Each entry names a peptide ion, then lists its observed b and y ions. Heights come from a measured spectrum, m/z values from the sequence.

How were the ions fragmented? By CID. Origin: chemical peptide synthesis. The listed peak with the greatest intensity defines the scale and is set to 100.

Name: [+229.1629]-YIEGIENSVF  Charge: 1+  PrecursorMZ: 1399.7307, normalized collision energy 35
[393.23, 2%] (b1)
[506.32, 12%] (b2)
[635.36, 31%] (b3)
[692.38, 27%] (b4)
[805.47, 40%] (b5)
[894.42, 1%] (y8)
[934.51, 47%] (b6)
[1007.50, 2%] (y9)
[1048.55, 47%] (b7)
[1135.58, 70%] (b8)
[1234.65, 100%] (b9)

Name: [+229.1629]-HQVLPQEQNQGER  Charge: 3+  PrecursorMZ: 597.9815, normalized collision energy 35
[248.15, 7%] (b2^2+)
[297.68, 17%] (b3^2+)
[354.22, 23%] (b4^2+)
[361.18, 3%] (y3)
[367.23, 4%] (b1)
[402.75, 2%] (b5^2+)
[466.78, 3%] (b6^2+)
[489.24, 2%] (y4)
[495.29, 14%] (b2)
[531.30, 7%] (b7^2+)
[543.25, 100%] (y9^2+)
[652.35, 4%] (b9^2+)
[707.44, 52%] (b4)
[716.38, 5%] (b10^2+)
[731.34, 6%] (y6)
[744.89, 1%] (b11^2+)
[809.41, 3%] (b12^2+)
[860.39, 5%] (y7)
[988.44, 3%] (y8)
[1085.50, 20%] (y9)

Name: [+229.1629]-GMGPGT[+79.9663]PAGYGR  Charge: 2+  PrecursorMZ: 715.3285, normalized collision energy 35
[232.14, 1%] (y2)
[287.19, 6%] (b1)
[395.20, 2%] (y3)
[418.23, 16%] (b2)
[452.23, 8%] (y4)
[475.25, 22%] (b3)
[572.31, 4%] (b4)
[620.32, 100%] (y6)
[629.33, 5%] (b5)
[810.34, 1%] (b6)
[858.35, 1%] (y8)
[955.40, 3%] (y9)
[978.43, 5%] (b8)
[1012.42, 2%] (y10)
[1035.45, 2%] (b9)
[1198.52, 2%] (b10)
[1255.54, 1%] (b11)

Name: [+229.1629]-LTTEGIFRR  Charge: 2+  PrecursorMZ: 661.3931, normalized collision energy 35
[331.22, 1%] (y2)
[343.25, 9%] (b1)
[444.30, 5%] (b2)
[478.29, 1%] (y3)
[490.27, 2%] (y8^2+)
[545.35, 5%] (b3)
[574.34, 35%] (b8^2+)
[591.37, 2%] (y4)
[648.39, 30%] (y5)
[674.39, 38%] (b4)
[731.41, 5%] (b5)
[777.44, 3%] (y6)
[844.50, 12%] (b6)
[878.48, 3%] (y7)
[979.53, 6%] (y8)
[991.57, 8%] (b7)
[1147.67, 100%] (b8)

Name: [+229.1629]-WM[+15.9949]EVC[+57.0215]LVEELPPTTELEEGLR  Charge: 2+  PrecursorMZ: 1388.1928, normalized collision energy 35
[416.25, 2%] (b1)
[474.27, 3%] (y4)
[603.31, 2%] (y5)
[621.32, 2%] (y11^2+)
[692.33, 3%] (b3)
[716.39, 5%] (y6)
[791.40, 6%] (b4)
[845.44, 3%] (y7)
[946.48, 3%] (y8)
[951.43, 4%] (b5)
[993.00, 2%] (y17^2+)
[1047.53, 4%] (y9)
[1064.51, 7%] (b6)
[1144.58, 10%] (y10)
[1163.58, 14%] (b7)
[1180.57, 2%] (y20^2+)
[1241.64, 100%] (y11)
[1292.62, 10%] (b8)
[1354.72, 15%] (y12)
[1421.66, 16%] (b9)
[1483.76, 7%] (y13)
[1534.75, 32%] (b10)
[1612.81, 13%] (y14)
[1711.87, 7%] (y15)
[1824.96, 3%] (y16)
[1984.99, 4%] (y17)

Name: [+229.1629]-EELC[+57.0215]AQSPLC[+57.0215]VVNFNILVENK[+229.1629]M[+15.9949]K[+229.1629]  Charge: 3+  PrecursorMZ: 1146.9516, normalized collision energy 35
[488.26, 25%] (b2)
[601.34, 25%] (b3)
[761.37, 25%] (b4)
[832.41, 38%] (b5)
[880.57, 25%] (y3)
[960.47, 88%] (b6)
[962.06, 38%] (y12^2+)
[994.61, 25%] (y4)
[1047.50, 100%] (b7)
[1091.61, 25%] (y14^2+)
[1123.65, 25%] (y5)
[1196.68, 62%] (y16^2+)
[1222.72, 25%] (y6)
[1240.19, 62%] (y17^2+)
[1257.63, 25%] (b9)
[1304.22, 25%] (y18^2+)
[1335.81, 38%] (y7)
[1339.74, 25%] (y19^2+)
[1417.67, 12%] (b10)
[1419.76, 38%] (y20^2+)
[1458.77, 38%] (b21^2+)
[1476.30, 25%] (y21^2+)
[1516.73, 25%] (b11)
[1532.29, 12%] (b22^2+)
[1562.93, 25%] (y9)
[1615.80, 38%] (b12)

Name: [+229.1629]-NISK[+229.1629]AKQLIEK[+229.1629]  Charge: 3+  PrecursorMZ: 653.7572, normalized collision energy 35
[376.28, 20%] (y1)
[451.30, 3%] (b4^2+)
[486.82, 3%] (b5^2+)
[505.32, 32%] (y2)
[529.84, 12%] (y7^2+)
[550.86, 1%] (b6^2+)
[614.89, 100%] (b7^2+)
[618.40, 46%] (y3)
[671.43, 67%] (b8^2+)
[727.98, 26%] (b9^2+)
[731.49, 25%] (y4)
[792.50, 20%] (b10^2+)
[859.55, 4%] (y5)
[901.59, 37%] (b4)
[1058.68, 2%] (y7)

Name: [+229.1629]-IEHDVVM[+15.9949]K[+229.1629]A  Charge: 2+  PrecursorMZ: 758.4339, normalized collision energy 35
[343.25, 25%] (b1)
[447.31, 16%] (y2)
[472.30, 55%] (b2)
[522.79, 3%] (y7^2+)
[587.31, 6%] (y8^2+)
[594.35, 14%] (y3)
[609.36, 20%] (b3)
[693.42, 17%] (y4)
[713.91, 28%] (b8^2+)
[724.38, 100%] (b4)
[792.49, 43%] (y5)
[823.45, 26%] (b5)
[907.51, 17%] (y6)
[922.52, 27%] (b6)
[1044.57, 29%] (y7)
[1069.55, 7%] (b7)
[1173.61, 19%] (y8)

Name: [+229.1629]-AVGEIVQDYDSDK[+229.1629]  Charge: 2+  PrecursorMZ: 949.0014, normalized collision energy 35
[301.21, 12%] (b1)
[376.28, 84%] (y1)
[400.28, 21%] (b2)
[457.30, 11%] (b3)
[491.30, 5%] (y2)
[578.33, 100%] (y3)
[586.34, 69%] (b4)
[693.36, 15%] (y4)
[699.42, 58%] (b5)
[798.49, 50%] (b6)
[856.42, 99%] (y5)
[926.55, 43%] (b7)
[971.45, 30%] (y6)
[1041.58, 96%] (b8)
[1099.51, 27%] (y7)
[1198.58, 52%] (y8)
[1204.64, 10%] (b9)
[1311.66, 28%] (y9)
[1319.67, 88%] (b10)
[1406.70, 5%] (b11)
[1440.71, 7%] (y10)
[1497.73, 35%] (y11)
[1521.73, 67%] (b12)
[1596.80, 17%] (y12)

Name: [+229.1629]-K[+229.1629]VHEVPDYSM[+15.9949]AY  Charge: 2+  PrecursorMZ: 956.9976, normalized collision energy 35
[587.43, 14%] (b1)
[632.38, 61%] (b7^2+)
[650.25, 3%] (y5)
[663.79, 6%] (y11^2+)
[686.50, 11%] (b2)
[713.91, 17%] (b8^2+)
[757.42, 14%] (b9^2+)
[823.56, 33%] (b3)
[830.94, 31%] (b10^2+)
[862.33, 53%] (y7)
[866.46, 47%] (b11^2+)
[1051.67, 100%] (b5)
[1227.50, 6%] (y10)
[1263.75, 22%] (b7)
[1326.57, 3%] (y11)
[1426.81, 3%] (b8)